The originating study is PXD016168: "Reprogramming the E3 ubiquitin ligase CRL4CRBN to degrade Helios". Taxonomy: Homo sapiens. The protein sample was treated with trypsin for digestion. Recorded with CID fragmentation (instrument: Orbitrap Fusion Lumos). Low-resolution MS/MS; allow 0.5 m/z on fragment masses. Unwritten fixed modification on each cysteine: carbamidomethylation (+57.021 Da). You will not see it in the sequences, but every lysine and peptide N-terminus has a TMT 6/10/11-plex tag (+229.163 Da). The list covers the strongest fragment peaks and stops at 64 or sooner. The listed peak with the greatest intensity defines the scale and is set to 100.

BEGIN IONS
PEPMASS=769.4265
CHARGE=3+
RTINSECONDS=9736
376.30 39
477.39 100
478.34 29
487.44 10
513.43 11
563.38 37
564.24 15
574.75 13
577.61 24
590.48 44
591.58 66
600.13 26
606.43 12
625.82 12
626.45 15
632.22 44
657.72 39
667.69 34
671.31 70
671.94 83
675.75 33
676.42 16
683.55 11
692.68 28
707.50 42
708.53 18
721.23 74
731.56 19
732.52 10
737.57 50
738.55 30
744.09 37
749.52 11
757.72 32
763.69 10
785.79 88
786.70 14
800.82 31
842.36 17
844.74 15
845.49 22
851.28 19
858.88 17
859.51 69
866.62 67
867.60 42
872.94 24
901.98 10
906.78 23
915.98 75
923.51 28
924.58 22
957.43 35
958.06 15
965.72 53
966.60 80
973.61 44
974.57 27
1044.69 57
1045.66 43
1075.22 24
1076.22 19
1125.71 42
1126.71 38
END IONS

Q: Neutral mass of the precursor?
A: Take the m/z, subtract 1.00728, multiply what remains by 3, and you get 2305.258 Da.

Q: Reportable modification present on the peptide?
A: No modification to report.

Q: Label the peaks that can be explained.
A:
376.30 y1
477.39 y2
590.48 y3
737.57 y4
866.62 y5
965.72 y6
1125.71 y7
632.22 y8^2
667.69 y9^2
563.38 b3
731.56 b5
973.61 b7
1044.69 b8
591.58 b9^2
671.31 b10^2
721.23 b11^2
785.79 b12^2
858.88 b13^2
906.78 b14-18^2
763.69 precursor-18^3
478.34 y2 M+1
564.24 b3 M+1
732.52 b5 M+1
738.55 y4 M+1
867.60 y5 M+1
974.57 b7 M+1
1045.66 b8 M+1

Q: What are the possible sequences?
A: YAVPALEAHCVEFLTK
Assignment confidence: very high, 99%

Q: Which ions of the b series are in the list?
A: b3, b5, b7, b8, b9, b10, b11, b12 and b13.

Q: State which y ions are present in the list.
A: y1, y2, y3, y4, y5, y6, y7, y8 and y9.